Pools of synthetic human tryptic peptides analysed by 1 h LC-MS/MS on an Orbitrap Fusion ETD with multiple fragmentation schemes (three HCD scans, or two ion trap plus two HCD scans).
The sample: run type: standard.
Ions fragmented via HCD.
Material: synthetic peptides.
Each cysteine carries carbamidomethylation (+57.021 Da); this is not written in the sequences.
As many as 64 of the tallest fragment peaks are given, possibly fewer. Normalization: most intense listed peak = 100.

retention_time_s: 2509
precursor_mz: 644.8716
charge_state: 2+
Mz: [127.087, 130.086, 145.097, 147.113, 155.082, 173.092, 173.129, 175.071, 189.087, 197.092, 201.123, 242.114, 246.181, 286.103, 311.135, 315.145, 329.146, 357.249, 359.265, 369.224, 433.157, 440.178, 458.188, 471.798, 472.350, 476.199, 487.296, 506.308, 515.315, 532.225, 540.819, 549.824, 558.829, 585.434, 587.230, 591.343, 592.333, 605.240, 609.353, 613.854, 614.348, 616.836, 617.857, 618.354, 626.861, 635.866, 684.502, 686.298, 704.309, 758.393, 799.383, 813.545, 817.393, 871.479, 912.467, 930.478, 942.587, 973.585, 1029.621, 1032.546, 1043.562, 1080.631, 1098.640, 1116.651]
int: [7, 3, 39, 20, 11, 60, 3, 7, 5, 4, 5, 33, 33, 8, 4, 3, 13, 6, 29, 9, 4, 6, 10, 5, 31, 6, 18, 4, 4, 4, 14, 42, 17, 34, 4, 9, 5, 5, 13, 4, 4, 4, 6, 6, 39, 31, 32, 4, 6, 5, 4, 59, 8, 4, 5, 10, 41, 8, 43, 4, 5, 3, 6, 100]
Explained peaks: 147.11 [y1 +K] | 246.18 [y2 +V] | 359.27 [y3 +I] | 472.35 [y4 +L] | 585.43 [y5 +L] | 684.50 [y6 +V] | 813.55 [y7 +E] | 942.59 [y8 +E] | 471.80 [y8^2] | 1029.62 [y9 +S] | 515.32 [y9^2] | 1116.65 [y10 +S] | 558.83 [y10^2] | 609.35 [y11^2 +T] | 173.09 [b2 +AT] | 476.20 [b5 +SSE] | 605.24 [b6 +E] | 704.31 [b7 +V] | 817.39 [b8 +L] | 930.48 [b9 +L] | 1043.56 [b10 +I] | 130.09 [y1-NH3] | 506.31 [y9-H2O^2] | 1098.64 [y10-H2O] | 549.82 [y10-H2O^2] | 155.08 [b2-H2O] | 242.11 [b3-H2O] | 329.15 [b4-H2O] | 458.19 [b5-H2O] | 587.23 [b6-H2O] | 686.30 [b7-H2O] | 799.38 [b8-H2O] | 912.47 [b9-H2O] | 145.10 [a2] | 635.87 [prec-H2O^2] | 175.07 [int SS] | 189.09 [int TS] | 433.16 [int SSEE]
Top candidate: ATSSEEVLLIVK (secure, 99%)
Mods: none; Elemental formula: C57H101N13O20; Monoisotopic mass: 1287.7286 Da; Precursor mass error: +0.0 ppm; Backbone bonds with an ion: 11 of 11; Measured neutral mass: 1287.729 Da